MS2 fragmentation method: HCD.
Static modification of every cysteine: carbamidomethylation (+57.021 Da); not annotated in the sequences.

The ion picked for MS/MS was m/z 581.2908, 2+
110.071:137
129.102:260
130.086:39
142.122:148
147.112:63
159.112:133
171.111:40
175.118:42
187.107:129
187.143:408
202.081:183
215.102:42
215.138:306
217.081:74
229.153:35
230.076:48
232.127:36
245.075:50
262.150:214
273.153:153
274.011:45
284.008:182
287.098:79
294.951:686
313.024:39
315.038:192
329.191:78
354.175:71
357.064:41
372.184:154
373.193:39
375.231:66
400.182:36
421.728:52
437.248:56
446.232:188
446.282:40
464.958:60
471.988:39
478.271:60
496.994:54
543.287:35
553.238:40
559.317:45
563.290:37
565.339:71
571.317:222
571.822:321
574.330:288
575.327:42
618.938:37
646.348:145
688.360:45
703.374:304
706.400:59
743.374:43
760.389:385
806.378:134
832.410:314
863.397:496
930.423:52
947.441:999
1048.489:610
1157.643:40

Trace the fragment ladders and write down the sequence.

The neutral mass of the precursor (m/z 581.2908, 2+) is 1160.567 Da.

The y ladder begins at 19.018 (water plus a proton) and is read from the C-terminus:
y1 175.118: +156.100 = R
y2 262.150: +87.032 = S
y3 375.231: +113.081 = L/I
y5 574.330: +199.099 = a gap consistent with A + Q
y6 703.374: +129.044 = E
y7 832.410: +129.036 = E
y8 947.441: +115.031 = D
y9 1048.489: +101.048 = T
Mass difference, last y ion to MH+: 113.09 = L/I

Reading, N- to C-terminus: LTDEE<gap 199.099>LSR (unresolved stretches are given as masses). Mass does not tell L from I, so L stands for either.

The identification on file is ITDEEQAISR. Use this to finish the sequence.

199.099 Da is QA, whose residues add up to 199.096.
Total: 1160.567 Da calculated, 1160.567 Da from the precursor.

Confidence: secure, 99%
Peak annotations: y1 at 175.118, a2 at 187.143, b2 at 215.138, y2 at 262.150, y3 at 375.231, y5 at 574.330, y6 at 703.374, y7 at 832.410, y8-NH3 at 930.423, y8 at 947.441, y9 at 1048.489